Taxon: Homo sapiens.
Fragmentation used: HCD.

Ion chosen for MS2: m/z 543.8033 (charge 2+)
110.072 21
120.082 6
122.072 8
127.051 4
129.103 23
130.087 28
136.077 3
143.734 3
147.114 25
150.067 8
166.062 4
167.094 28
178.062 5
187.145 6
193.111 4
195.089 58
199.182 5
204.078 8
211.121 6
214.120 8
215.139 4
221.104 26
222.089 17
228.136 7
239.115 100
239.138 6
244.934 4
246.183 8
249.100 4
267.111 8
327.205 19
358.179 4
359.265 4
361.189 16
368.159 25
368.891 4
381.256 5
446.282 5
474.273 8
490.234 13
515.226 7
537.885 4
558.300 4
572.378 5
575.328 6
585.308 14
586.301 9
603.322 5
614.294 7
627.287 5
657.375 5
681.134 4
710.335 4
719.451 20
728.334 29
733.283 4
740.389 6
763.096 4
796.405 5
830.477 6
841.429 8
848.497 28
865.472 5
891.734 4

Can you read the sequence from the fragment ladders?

Precursor m/z 543.8033, charge 2+, neutral mass 1085.592 Da.

The y-ion series, read from the C-terminus, with a start of 19.018 (water plus a proton):
y1 147.114: +128.096 = K
y2 246.183: +99.069 = V
y3 359.265: +113.082 = L/I
y5 572.378: +213.113 = a gap that fits G + R, or N + V (order open)
y6 719.451: +147.073 = F
y7 848.497: +129.046 = E
End of the y ladder to MH+: 238.10 = a gap that fits H + T (order open)

Starting from a proton (1.007), the b series reads from the N-terminus:
b2 239.115: +238.108 = a gap that fits H + T (order open)
b3 368.159: +129.044 = E
b4 515.226: +147.067 = F
b5 614.294: +99.068 = V
b6 728.334: +114.040 = N
b7 841.429: +113.095 = L/I
From the last b ion to the whole peptide (MH+, less water): 227.16 = a gap that fits K + V (order open)

Combined: <gap 238.108>EFVNLVK. These steps give only the mass of each gap. L is written for L/I.

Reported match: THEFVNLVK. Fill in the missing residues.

- TH: calculated 238.107, observed 238.108
Calculated mass 1085.587 Da; observed 1085.592 Da.

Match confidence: secure, 99%
Fragment assignments: 239.115 b2, 728.334 b6, 848.497 y7, 130.087 y1-NH3, 221.104 b2-H2O, 147.114 y1, 368.159 b3, 129.103 y1-H2O, 110.072 Imm-H, 719.451 y6, 327.205 int(VNL), 361.189 int(FVN), 490.234 int(EFVN), 586.301 a5, 267.111 int(HE), 214.120 int(VN), 246.183 y2, 841.429 b7, 474.273 int(FVNL), 614.294 b5, 228.136 int(NL), 515.226 b4, 120.082 Imm-F, 830.477 y7-H2O, 211.121 a2, 572.378 y5, 359.265 y3, 710.335 b6-H2O, 249.100 int(HE-H2O)